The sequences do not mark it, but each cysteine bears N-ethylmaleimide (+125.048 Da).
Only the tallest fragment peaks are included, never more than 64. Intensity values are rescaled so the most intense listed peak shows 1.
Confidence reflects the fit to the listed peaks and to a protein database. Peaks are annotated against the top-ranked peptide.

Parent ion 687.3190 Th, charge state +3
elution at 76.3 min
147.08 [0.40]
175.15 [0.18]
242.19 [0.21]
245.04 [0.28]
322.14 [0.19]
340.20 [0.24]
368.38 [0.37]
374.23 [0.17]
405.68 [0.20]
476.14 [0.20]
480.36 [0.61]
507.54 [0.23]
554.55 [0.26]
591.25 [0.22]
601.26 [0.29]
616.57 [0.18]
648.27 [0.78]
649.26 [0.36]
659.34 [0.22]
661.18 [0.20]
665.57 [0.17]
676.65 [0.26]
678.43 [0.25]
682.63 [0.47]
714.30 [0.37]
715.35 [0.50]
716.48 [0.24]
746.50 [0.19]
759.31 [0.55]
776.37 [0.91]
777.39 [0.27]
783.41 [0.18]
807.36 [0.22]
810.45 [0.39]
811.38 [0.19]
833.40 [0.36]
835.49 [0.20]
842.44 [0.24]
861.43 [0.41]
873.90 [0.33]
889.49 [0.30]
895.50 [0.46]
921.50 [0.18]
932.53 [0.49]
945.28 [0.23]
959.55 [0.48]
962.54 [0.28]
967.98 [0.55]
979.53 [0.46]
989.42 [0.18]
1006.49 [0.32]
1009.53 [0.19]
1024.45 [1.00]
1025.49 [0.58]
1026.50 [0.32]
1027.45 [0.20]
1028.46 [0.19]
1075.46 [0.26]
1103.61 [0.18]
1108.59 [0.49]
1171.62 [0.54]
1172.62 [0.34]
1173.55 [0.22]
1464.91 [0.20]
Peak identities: [(147.08, "y1"), (476.14, "y3"), (591.25, "y4"), (648.27, "y5"), (776.37, "y6"), (889.49, "y7"), (242.19, "b3^2"), (810.45, "b6"), (405.68, "b6^2"), (1024.45, "b8"), (1171.62, "b9"), (759.31, "y6-17"), (1006.49, "b8-18"), (649.26, "y5 13C"), (777.39, "y6 13C"), (811.38, "b6 13C"), (1025.49, "b8 13C"), (1172.62, "b9 13C")]
Peptide candidates:
- YYRPTEVDFLQGDCTK 0.99
Modified residues: only the fixed ones
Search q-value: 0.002
Source protein: GDP-mannose 4,6 dehydratase (GMDS, O60547)
Protein's organism: Homo sapiens
Precursor neutral mass: 2058.935 Da

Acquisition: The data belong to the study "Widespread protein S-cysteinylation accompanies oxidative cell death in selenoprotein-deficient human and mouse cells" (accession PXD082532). Organisms in this study: Homo sapiens and Mus musculus. Sample conditions: extract: in-gel tryptic digest. Digestion enzyme: trypsin. Spectra were acquired by HCD fragmentation; the instrument was Orbitrap Fusion Lumos. Expect fragment mass errors of up to 0.5 m/z.